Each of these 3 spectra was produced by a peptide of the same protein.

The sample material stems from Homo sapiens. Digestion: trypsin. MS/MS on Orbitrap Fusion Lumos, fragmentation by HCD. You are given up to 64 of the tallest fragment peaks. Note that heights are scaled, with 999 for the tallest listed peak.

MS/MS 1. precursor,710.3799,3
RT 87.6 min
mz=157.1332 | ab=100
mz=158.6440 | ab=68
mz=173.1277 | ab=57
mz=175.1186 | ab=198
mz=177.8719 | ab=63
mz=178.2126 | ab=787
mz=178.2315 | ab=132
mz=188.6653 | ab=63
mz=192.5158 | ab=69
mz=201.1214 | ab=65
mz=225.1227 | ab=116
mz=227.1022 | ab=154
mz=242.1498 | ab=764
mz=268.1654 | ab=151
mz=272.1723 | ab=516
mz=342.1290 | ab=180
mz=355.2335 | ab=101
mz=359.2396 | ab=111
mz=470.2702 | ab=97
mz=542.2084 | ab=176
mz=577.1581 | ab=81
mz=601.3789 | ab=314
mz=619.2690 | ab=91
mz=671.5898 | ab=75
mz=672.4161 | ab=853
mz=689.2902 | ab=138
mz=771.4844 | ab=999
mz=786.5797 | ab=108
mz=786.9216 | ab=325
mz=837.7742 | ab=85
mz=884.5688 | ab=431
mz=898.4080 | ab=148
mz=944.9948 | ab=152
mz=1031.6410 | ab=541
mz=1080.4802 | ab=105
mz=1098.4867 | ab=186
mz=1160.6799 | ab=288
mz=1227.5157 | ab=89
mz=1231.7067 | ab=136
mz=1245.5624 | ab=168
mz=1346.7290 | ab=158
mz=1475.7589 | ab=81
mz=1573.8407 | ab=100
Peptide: LQLDSPEDAEFIVAK(+114.04)AIR
Confidence: 99%
Matched peaks:
175.1186	y1
225.1227	b2-NH3
227.1022	internal-PE
242.1498	b2
342.1290	internal-PED
355.2335	b3
359.2396	y3
542.2084	internal-PEDAE
601.3789	y4
672.4161	y5
771.4844	y6
786.9216	y13++
884.5688	y7
898.4080	b8
1031.6410	y8
1080.4802	b10-H2O
1098.4867	b10
1160.6799	y9
1231.7067	y10
1245.5624	b11
1346.7290	y11

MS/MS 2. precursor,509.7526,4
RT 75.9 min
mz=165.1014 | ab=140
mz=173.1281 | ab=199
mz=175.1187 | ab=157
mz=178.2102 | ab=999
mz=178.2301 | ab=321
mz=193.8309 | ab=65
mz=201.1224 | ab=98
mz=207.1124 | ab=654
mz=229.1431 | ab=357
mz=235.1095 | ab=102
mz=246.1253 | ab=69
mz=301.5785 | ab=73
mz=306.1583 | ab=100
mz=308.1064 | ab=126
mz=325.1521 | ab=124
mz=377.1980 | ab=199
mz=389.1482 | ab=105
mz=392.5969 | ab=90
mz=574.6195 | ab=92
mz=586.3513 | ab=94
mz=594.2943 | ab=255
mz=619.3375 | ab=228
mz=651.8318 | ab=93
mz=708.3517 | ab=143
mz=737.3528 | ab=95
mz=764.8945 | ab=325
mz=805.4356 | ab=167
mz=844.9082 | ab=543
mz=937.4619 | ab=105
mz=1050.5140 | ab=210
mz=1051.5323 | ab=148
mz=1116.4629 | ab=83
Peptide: ISFC(+57.02)LDIHNMSVK(+114.04)AMR
Confidence: 99%
Matched peaks:
173.1281	a2
175.1187	y1
201.1224	b2
207.1124	y4+++
235.1095	internal-SF
306.1583	y2
308.1064	internal-FC(+57.02)
377.1980	y3
389.1482	internal-C(+57.02)LD
594.2943	y9++
619.3375	y4
708.3517	y11++
764.8945	y12++
805.4356	y6
844.9082	y13++
1050.5140	y8

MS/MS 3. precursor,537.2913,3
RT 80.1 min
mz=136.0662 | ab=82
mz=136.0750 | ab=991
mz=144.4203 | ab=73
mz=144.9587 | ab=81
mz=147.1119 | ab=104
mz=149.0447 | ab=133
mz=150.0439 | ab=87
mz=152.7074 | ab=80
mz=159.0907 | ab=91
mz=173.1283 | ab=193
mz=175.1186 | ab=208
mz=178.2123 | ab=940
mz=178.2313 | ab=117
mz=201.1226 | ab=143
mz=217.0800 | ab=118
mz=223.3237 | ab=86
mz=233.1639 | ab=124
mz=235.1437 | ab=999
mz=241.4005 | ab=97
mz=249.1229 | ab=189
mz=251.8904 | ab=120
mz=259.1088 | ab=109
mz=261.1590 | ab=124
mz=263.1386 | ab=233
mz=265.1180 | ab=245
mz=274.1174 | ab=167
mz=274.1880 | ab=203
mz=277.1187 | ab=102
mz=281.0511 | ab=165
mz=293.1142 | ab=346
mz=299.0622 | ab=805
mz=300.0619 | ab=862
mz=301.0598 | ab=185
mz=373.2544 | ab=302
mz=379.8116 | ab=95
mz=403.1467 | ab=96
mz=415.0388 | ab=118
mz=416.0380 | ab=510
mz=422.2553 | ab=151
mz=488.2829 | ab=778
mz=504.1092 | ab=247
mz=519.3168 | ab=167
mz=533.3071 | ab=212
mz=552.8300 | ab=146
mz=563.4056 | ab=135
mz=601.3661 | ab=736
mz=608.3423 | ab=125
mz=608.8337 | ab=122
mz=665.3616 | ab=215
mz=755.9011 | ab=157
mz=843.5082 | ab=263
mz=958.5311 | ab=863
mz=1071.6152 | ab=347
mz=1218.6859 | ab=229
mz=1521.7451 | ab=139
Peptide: VYEFLDK(+114.04)LDVVR
Confidence: 99%
Matched peaks:
136.0750	imm. Y
175.1186	y1
233.1639	internal-FL-CO
235.1437	a2
249.1229	internal-EF-CO
259.1088	internal-EF-H2O
261.1590	internal-FL
263.1386	b2
265.1180	internal-YE-CO
274.1880	y2
277.1187	internal-EF
293.1142	internal-YE
373.2544	y3
422.2553	y6++
488.2829	y4
601.3661	y5
665.3616	y10-H2O++
755.9011	y11++
843.5082	y6
958.5311	y7
1071.6152	y8
1218.6859	y9

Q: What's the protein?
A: 26S proteasome non-ATPase regulatory subunit 3 (PSMD3, O43242).

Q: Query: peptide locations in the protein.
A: VYEFLDKLDVVR (217-228), LQLDSPEDAEFIVAKAIR (426-443), ISFCLDIHNMSVKAMR (480-495).

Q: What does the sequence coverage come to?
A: The peptides include 46 of the 534 residues of the protein (9%).